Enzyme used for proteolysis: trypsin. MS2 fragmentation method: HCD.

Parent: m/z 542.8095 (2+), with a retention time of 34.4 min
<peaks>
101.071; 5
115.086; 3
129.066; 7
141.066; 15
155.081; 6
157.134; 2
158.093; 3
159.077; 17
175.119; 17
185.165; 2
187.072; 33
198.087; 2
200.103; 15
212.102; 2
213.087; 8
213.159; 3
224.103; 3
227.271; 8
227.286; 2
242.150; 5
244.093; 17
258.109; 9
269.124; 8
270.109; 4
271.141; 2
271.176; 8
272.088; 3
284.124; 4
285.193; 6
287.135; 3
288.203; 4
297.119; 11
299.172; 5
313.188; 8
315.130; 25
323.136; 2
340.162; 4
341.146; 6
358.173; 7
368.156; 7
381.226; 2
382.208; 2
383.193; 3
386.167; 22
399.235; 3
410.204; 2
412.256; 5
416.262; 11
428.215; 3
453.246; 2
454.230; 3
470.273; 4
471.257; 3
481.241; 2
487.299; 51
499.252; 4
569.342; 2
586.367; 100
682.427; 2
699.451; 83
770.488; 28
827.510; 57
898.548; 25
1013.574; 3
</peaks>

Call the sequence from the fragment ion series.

The precursor at m/z 542.8095 with charge 2+ has a neutral mass of 1083.604 Da.

In the y series, reading runs from the C-terminus and begins at water plus a proton (19.018):
y1 175.119: +156.101 = R
y2 288.203: +113.084 = L/I
y3 416.262: +128.059 = Q
y4 487.299: +71.037 = A
y5 586.367: +99.068 = V
y6 699.451: +113.084 = L/I
y7 770.488: +71.037 = A
y8 827.510: +57.022 = G
y9 898.548: +71.038 = A
y10 1013.574: +115.026 = D
Last y ion to whole peptide (MH+): 71.04 = A

b ions read from the N-terminal end; the starting point is a proton (1.007):
b? 187.072: +186.065 = perhaps W, or A + D, or E + G (order unknown)
b? 258.109: +71.037 = A
b? 315.130: +57.021 = G
b? 386.167: +71.037 = A
b? 499.252: +113.085 = L/I

The peptide assignment is ADAGAIVAQLR, for which the calculated mass is 1083.604 Da. The ladders do not distinguish L from I.

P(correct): 0.99
Peak annotations:
Q immonium	101.071
int. AG	129.066
y1-17	158.093
a2	159.077
y1	175.119
int. IV-28	185.165
b2	187.072
int. AQ	200.103
int. IV	213.159
int. QL	242.150
int. DAG	244.093
b3	258.109
y2-17	271.176
a4	287.135
y2	288.203
b4-18	297.119
int. VAQ	299.172
int. AQL	313.188
b4	315.130
a5	358.173
b5-18	368.156
b5	386.167
y3-17	399.235
int. IVAQ	412.256
y3	416.262
y4-17	470.273
a6	471.257
b6-18	481.241
y4	487.299
b6	499.252
y5-17	569.342
y5	586.367
y6-17	682.427
y6	699.451
y7	770.488
y8	827.510
y9	898.548
y10	1013.574